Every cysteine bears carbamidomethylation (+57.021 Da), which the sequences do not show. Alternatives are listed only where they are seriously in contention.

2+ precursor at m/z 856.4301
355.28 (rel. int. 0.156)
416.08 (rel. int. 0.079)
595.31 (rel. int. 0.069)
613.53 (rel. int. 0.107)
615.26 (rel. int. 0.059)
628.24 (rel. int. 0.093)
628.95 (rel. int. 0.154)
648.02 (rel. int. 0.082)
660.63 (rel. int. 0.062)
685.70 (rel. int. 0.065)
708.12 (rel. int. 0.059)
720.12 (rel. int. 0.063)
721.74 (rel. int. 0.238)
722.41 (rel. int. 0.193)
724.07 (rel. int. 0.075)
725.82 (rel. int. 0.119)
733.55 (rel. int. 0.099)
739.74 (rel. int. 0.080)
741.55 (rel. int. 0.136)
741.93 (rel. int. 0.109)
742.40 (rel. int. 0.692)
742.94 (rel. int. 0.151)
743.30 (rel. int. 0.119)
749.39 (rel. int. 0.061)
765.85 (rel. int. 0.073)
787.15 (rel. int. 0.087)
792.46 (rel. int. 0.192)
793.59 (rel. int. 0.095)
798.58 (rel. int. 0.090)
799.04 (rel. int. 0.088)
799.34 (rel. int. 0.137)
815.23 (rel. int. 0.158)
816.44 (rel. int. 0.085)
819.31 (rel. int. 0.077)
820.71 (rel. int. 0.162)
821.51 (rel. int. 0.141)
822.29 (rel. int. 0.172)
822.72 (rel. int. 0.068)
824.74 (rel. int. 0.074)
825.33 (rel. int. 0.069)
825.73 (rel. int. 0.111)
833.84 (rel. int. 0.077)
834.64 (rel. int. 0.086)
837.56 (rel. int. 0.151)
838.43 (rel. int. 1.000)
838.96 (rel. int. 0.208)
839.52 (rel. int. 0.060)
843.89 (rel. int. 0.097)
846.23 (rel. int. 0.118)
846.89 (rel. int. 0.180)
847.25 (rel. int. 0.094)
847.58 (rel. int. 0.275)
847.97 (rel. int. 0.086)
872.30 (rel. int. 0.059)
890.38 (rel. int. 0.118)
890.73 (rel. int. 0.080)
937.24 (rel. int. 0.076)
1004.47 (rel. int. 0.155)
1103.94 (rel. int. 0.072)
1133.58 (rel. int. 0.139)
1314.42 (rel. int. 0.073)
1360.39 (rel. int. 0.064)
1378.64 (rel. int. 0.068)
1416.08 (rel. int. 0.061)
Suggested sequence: YSISKENPSQKDTSK
How sure: strong
Calculated monoisotopic mass: 1710.8424 Da | Intensity explained: 12% | Cleavages seen: 3 of 14 | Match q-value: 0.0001
Peaks accounted for:
890.38 → y(8)
1004.47 → y(9)
1133.58 → y(10)
708.12 → b(6)
822.29 → b(7)
872.30 → y(8)-H2O
765.85 → y(14)-H2O^2
847.58 → precursor-H2O^2

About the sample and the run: Organism of origin: Arabidopsis thaliana. The sample: strain: Col-0; material: seedlings; time: 12 days growth; extract: Strep-Tactin affinity purification of TST-AGO1 complexes. enzyme=trypsin. Fragment spectra were generated by CID and measured on Orbitrap Fusion. Fragment m/z values are accurate only to about 0.5.